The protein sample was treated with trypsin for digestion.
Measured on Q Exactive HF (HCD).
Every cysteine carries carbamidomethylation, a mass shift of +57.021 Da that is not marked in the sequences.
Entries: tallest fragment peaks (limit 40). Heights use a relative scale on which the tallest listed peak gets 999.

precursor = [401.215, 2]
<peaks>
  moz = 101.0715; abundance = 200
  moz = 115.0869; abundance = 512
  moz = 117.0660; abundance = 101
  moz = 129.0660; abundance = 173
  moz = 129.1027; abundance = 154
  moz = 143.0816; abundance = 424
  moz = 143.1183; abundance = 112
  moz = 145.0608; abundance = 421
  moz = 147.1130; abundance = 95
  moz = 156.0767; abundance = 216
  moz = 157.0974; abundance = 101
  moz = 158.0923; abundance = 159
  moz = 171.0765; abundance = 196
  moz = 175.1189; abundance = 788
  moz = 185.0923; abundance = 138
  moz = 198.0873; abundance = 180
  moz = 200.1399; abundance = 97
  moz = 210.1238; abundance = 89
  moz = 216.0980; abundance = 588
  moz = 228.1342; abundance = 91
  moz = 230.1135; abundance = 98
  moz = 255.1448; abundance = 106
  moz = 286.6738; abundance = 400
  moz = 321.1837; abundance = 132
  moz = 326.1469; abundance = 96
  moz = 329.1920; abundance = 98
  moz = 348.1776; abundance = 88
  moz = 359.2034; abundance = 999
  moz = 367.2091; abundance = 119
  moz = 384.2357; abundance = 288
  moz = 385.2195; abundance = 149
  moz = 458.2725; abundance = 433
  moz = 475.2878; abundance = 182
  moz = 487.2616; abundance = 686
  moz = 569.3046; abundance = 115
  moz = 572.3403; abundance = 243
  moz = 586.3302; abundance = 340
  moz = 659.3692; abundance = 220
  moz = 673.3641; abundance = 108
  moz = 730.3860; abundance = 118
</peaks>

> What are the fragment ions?
- 175.1189: y1 +R
- 329.1920: y3 +GP
- 487.2616: y5 +SA
- 586.3302: y6 +V
- 145.0608: b2 +SG
- 216.0980: b3 +A
- 158.0923: y1-NH3
- 255.1448: y2-NH3
- 569.3046: y6-NH3
- 198.0873: b3-H2O
- 117.0660: a2
- 228.1342: internal GAV

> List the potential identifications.
SGAVSAGPR
Posterior probability: 0.98

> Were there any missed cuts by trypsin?
No, none.